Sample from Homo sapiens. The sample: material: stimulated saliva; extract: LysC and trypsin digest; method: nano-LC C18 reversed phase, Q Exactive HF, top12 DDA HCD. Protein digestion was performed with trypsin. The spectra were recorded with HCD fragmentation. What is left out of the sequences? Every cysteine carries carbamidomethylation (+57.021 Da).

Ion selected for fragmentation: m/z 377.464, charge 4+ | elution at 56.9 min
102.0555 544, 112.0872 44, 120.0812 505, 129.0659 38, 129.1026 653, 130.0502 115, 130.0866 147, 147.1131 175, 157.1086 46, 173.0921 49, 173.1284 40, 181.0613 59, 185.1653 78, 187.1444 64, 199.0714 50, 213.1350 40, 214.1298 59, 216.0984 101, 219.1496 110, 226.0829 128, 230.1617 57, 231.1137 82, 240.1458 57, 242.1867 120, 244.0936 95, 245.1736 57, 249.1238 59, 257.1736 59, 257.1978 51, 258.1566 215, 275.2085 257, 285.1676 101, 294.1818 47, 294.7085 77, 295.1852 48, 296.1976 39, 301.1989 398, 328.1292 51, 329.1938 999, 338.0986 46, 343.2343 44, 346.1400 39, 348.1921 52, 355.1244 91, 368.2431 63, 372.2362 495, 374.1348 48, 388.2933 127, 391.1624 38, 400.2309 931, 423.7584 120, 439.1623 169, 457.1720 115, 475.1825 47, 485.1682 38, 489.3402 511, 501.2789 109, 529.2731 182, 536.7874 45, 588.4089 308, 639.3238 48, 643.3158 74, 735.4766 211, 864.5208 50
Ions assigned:
* 102.06 = immonium E
* 112.09 = immonium R-NH3
* 120.08 = immonium F
* 129.10 = y1-H2O
* 130.09 = y1-NH3
* 147.11 = y1
* 173.09 = internal-TA
* 216.10 = internal-EN-CO
* 226.08 = internal-EN-H2O
* 230.16 = a2
* 240.15 = b2-H2O
* 242.19 = internal-LK
* 244.09 = internal-EN
* 245.17 = y4²⁺
* 257.20 = y2-H2O
* 258.16 = b2
* 275.21 = y2
* 294.71 = y5²⁺
* 301.20 = a3
* 329.19 = b3
* 343.23 = internal-TLK
* 348.19 = internal-FVT
* 368.24 = y6²⁺
* 372.24 = a4
* 388.29 = y3
* 391.16 = internal-NEF
* 400.23 = b4
* 423.76 = y7-H2O²⁺
* 489.34 = y4
* 501.28 = a5
* 529.27 = b5
* 588.41 = y5
* 643.32 = b6
* 735.48 = y6
* 864.52 = y7
Match: RTAAENEFVTLKK
Match probability: 99%
Mods: none; Calculated mass: 1505.8202 Da; Cleavages seen: 11 of 12; Order taken from the database: R1-T2